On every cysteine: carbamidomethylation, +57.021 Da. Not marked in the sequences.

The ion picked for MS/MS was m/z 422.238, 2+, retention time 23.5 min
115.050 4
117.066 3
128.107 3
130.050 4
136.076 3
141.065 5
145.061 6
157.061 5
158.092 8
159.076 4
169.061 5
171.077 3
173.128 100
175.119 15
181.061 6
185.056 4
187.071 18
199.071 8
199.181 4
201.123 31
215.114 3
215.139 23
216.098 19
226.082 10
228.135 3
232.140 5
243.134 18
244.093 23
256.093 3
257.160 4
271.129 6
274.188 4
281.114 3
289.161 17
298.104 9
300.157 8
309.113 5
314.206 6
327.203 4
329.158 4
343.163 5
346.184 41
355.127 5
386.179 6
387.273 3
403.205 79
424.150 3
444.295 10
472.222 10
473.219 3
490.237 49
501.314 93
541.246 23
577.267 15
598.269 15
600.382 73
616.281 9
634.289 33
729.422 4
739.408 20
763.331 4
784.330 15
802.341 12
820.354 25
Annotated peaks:
  175.119 y1 +R
  274.188 y2 +V
  387.273 y3 +L
  444.295 y4 +G
  501.314 y5 +G
  600.382 y6 +V
  729.422 y7 +E
  244.093 b2 +NE
  343.163 b3 +V
  158.092 y1-NH3
  257.160 y2-NH3
  226.082 b2-H2O
  216.098 a2
  228.135 GGL internal
  327.203 VGGL internal
Match: NEVGGLVR - 99%
PTMs: none
Theoretical neutral mass: 842.4610 Da
Intensity explained: 28%
Backbone bonds with an ion: 7 of 7
Organism: Rattus norvegicus
Order not shown by the fragments: none
Probably mixed in: SLLEGEGSSGGGGR (3+, m/z 421.54): b2 201.123, y2 232.140, y3 289.161, b3 314.206, y4 346.184, y5 403.205, y6 490.237, y7 577.267, y8 634.289, y9 763.331, y10 820.354

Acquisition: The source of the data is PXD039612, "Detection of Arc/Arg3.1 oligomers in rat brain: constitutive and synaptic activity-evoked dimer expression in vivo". The sample analysed here came from Rattus norvegicus. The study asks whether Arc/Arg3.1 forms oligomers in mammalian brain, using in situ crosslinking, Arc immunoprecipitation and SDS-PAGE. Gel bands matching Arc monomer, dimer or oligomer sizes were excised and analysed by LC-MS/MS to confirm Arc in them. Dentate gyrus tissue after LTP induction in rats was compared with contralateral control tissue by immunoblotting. Proteolysis was carried out with trypsin. Fragmentation: HCD; instrument: Orbitrap Exploris 480.